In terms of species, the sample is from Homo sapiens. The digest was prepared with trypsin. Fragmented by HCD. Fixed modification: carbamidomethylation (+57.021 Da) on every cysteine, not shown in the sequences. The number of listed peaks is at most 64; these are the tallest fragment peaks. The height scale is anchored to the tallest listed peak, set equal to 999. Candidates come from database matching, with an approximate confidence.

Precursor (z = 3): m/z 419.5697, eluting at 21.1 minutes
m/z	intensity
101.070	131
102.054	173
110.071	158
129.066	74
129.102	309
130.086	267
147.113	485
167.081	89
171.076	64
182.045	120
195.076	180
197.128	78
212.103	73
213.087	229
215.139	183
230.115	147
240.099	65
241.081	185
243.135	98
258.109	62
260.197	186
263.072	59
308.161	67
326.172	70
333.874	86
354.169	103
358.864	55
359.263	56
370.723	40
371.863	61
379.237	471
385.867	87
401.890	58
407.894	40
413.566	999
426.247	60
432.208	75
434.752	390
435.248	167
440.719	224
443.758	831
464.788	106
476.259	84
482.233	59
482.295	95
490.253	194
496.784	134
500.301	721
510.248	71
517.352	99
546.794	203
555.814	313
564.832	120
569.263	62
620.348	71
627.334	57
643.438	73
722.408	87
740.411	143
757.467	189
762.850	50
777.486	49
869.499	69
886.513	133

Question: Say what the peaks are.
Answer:
mz,ion
101.07,a1
102.05,Imm-E
129.10,y1-H2O
130.09,y1-NH3
147.11,y1
215.14,int EL-CO
230.12,a2
240.10,b2-H2O
241.08,b2-NH3
243.14,int EL
258.11,b2
260.20,y2
354.17,b3-NH3
359.26,y3
370.72,y6-NH3++
379.24,y6++
413.57,p-H2O+++
434.75,y7-H2O++
435.25,y7-NH3++
440.72,b7-H2O++
443.76,y7++
490.25,b8-H2O++
500.30,y8++
546.79,b9-H2O++
555.81,y9-H2O++
757.47,y6
886.51,y7

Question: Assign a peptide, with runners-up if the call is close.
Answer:
1) QELENQRVLK: 99%

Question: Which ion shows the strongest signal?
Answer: m/z 413.566 represents p-H2O+++, namely the whole peptide after loss of water.

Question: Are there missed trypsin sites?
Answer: 1: after R7.